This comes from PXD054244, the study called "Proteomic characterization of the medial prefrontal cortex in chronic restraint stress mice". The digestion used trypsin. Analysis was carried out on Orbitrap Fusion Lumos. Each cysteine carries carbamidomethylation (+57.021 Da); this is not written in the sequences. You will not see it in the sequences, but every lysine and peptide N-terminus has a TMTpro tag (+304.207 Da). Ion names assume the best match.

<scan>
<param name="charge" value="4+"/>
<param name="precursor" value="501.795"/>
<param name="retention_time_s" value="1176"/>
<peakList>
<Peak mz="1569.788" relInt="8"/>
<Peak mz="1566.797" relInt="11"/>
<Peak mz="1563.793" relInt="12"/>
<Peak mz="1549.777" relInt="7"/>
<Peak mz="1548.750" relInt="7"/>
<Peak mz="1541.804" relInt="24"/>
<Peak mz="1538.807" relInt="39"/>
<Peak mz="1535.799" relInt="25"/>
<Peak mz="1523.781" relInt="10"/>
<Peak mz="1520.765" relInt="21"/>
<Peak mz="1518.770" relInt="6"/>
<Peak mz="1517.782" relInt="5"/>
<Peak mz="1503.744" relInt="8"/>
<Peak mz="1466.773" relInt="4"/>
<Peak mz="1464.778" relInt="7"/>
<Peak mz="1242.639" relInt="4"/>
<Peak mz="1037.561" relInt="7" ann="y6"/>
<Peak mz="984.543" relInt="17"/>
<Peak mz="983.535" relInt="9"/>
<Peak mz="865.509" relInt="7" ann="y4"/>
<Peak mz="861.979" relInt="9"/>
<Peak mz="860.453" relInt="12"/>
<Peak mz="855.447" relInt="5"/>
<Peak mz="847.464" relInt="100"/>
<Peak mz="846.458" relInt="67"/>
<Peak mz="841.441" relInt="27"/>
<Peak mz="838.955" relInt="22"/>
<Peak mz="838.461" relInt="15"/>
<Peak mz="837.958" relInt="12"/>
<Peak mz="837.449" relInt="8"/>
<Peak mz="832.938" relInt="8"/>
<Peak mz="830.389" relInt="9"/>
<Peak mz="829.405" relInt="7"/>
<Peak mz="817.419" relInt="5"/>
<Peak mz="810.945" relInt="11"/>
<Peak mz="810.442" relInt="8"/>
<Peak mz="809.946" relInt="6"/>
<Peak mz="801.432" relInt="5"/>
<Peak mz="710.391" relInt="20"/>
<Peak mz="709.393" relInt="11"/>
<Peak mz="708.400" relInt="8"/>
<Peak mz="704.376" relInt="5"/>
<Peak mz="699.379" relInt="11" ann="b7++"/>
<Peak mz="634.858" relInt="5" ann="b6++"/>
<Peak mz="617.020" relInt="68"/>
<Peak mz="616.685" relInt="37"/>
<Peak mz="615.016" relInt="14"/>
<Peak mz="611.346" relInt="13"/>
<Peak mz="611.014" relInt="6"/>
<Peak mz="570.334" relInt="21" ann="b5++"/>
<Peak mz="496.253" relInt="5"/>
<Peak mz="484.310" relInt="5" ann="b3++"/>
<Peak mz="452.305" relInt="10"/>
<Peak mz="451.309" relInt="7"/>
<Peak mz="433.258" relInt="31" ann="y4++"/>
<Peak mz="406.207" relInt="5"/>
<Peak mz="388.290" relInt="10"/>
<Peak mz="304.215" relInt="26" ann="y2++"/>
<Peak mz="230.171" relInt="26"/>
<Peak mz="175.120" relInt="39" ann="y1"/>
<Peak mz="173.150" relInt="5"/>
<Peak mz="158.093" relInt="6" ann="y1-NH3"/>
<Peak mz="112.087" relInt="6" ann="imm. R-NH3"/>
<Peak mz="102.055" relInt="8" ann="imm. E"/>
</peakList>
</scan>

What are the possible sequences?
ETKGDEEKR - 99%

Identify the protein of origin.
Calcium uptake protein 3, mitochondrial (Micu3, Q9CTY5), residues 265 to 273.

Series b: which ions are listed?
b3, b5, b6 and b7.